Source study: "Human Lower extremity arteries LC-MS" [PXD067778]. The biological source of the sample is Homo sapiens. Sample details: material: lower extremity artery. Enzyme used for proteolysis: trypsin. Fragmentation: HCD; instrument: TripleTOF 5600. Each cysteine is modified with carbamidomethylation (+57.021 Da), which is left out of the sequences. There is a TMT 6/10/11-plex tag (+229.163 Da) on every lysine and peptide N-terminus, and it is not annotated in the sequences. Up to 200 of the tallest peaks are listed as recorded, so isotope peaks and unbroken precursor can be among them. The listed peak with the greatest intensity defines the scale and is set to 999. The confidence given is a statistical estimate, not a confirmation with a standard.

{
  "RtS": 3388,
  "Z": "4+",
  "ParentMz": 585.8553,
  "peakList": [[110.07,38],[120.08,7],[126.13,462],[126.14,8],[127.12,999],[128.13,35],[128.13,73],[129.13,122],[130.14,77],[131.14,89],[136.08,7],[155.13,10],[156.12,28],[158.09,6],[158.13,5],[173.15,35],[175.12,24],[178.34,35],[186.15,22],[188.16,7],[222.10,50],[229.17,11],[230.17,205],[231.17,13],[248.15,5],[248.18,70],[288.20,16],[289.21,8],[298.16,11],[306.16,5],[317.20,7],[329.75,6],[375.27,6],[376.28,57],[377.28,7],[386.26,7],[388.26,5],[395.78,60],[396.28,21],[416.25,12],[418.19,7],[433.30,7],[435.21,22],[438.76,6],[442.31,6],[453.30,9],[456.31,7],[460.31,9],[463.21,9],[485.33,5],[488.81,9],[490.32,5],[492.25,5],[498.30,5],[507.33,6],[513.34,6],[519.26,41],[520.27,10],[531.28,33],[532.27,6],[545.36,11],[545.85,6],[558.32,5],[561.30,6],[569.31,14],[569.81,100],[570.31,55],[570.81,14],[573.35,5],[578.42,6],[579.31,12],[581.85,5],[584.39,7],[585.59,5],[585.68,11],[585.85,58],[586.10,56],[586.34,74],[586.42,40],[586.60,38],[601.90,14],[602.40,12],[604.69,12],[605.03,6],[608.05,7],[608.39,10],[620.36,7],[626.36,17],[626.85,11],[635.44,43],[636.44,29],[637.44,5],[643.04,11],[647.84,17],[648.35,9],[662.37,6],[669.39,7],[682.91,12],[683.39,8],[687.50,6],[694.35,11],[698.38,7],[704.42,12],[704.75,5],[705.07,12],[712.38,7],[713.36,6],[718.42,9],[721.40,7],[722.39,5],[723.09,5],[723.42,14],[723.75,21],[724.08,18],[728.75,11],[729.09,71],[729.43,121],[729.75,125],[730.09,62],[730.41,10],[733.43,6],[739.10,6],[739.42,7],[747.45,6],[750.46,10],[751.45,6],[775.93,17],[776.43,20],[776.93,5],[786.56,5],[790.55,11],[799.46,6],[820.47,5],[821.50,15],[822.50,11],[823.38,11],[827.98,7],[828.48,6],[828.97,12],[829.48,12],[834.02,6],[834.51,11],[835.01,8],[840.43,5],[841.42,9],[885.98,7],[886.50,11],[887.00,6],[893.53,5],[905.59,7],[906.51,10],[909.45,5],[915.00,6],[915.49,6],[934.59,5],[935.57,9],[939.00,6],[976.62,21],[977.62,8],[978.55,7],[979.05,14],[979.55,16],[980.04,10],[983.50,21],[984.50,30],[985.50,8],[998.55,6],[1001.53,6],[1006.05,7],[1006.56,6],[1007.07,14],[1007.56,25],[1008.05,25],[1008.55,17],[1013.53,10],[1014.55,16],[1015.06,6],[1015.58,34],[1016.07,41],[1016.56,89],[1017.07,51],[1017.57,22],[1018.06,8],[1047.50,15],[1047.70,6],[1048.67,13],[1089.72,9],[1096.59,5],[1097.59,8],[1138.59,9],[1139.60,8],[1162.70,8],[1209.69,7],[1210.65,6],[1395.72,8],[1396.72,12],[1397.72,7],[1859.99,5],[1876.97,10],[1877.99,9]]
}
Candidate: SSDKFDIIADGKK - secure
Mods: only the fixed ones
Formula: C94[13C]16H182N20[15N]4O30
Calculated mass: 2339.3872 Da
Mass error: +2.1 ppm
Matched intensity: 54%
Backbone bonds with an ion: 9 of 12
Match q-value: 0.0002
Observed mass: 2339.392 Da
Order taken from the database: S2-D3, F5-D6, G11-K12
Labelled peaks: F immonium at 120.08, tag reporter at 126.13, tag reporter at 127.12, tag reporter at 128.13, tag reporter at 128.13, tag reporter at 129.13, tag reporter at 130.14, tag reporter at 131.14, cleaved tag at 230.17, cleaved tag isotope at 231.17, b1 at 317.20, y1 at 376.28, y1 isotope at 377.28, y3++ at 395.78, y3++ isotope at 396.28, b4++ at 438.76, y4++ at 453.30, y5++ at 488.81, b3 at 519.26, b3 isotope at 520.27, y6++ at 545.36, y6++ isotope at 545.85, b6-NH3++ at 561.30, b6++ at 569.81, b6++ isotope at 570.31, b6++ 2nd isotope at 570.81, precursor++++ at 585.85, precursor++++ isotope at 586.10, y7++ at 601.90, y7++ isotope at 602.40, y10+++ at 608.05, y10+++ isotope at 608.39, int DKF at 620.36, b7++ at 626.36, b8++ at 682.91, b9++ at 718.42, b10++ at 775.93, b10++ isotope at 776.43, b10++ 2nd isotope at 776.93, y3 at 790.55, y4 at 905.59, y5 at 976.62, y5 isotope at 977.62, y6 at 1089.72